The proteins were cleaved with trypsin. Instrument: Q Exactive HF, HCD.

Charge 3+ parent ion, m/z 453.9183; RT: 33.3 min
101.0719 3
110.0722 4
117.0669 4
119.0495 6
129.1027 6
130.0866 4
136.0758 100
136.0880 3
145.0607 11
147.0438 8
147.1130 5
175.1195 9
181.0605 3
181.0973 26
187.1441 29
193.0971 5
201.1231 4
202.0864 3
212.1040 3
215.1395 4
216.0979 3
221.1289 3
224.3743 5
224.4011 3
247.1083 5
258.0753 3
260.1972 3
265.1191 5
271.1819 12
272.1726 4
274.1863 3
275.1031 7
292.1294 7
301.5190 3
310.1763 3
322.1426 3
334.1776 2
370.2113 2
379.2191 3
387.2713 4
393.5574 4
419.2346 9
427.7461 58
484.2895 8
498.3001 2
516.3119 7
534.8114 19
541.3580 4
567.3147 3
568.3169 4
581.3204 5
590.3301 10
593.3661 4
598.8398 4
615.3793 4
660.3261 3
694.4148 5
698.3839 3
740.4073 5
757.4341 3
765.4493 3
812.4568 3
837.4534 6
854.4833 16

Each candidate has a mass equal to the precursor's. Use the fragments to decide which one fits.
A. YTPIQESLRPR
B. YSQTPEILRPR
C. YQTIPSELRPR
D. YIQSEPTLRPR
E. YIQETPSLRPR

Chosen: C (YQTIPSELRPR).

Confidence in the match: secure, 99%
Fragment matches:
101.07	Imm-Q
136.08	Imm-Y
175.12	y1
187.14	internal TI-CO
215.14	internal TI
271.18	y4(2+)
272.17	y2
275.10	b2-NH3
292.13	b2
370.21	y6-H2O(2+)
379.22	y6(2+)
419.23	y7-NH3(2+)
427.75	y7(2+)
484.29	y8(2+)
534.81	y9(2+)
541.36	y4
590.33	y10-NH3(2+)
598.84	y10(2+)
740.41	y6-NH3
757.43	y6
837.45	y7-NH3
854.48	y7